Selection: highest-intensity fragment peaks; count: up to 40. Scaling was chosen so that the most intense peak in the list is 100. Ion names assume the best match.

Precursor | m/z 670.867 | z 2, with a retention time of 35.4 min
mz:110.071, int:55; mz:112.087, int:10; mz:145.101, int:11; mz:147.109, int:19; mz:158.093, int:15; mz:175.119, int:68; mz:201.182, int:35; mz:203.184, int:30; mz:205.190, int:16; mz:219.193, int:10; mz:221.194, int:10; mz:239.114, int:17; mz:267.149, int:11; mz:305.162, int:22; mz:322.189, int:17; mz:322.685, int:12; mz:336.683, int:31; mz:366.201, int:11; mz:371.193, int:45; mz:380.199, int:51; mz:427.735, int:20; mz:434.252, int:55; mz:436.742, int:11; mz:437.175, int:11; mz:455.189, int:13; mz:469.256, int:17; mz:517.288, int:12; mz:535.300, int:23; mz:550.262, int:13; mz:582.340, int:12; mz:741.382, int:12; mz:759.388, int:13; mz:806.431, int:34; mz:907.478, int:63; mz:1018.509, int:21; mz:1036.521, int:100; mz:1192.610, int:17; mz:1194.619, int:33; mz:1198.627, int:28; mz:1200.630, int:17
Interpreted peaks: 175.119: y1 | 322.189: y2 | 469.256: y3 | 582.340: y4 | 806.431: y6 | 907.478: y7 | 434.252: b1 | 535.300: b2 | 759.388: b4 | 380.199: b4 2+ | 436.742: b5 2+ | 158.093: y1-NH3 | 305.162: y2-NH3 | 517.288: b2-H2O | 741.382: b4-H2O | 371.193: b4-H2O 2+ | 427.735: b5-H2O 2+ | 239.114: int. TH | 110.071: H immonium | 112.087: R-NH3 immonium
Call: (itraq8)-ETHSLFFR
Match confidence: very strong
Other possibilities: none in contention
Molecular formula: C55[13C]7H93N16[15N]O16; Calculated monoisotopic mass: 1339.7191 Da; Source protein: Dolichyl-diphosphooligosaccharide--protein glycosyltransferase 48 kDa subunit (DDOST, A0A8C2QYS7); Protein's organism: Capra hircus; Precursor neutral mass: 1339.719 Da; Order not fixed by the main ion series: H3-S4

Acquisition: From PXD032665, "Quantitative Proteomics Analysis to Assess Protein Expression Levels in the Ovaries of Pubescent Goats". Sample species: Capra hircus. Sample details: strain: Anhui white goat; material: ovary; itraq mix: prepubertal and pubertal ovaries. The proteins had been digested by trypsin. Data acquired on Q Exactive HF.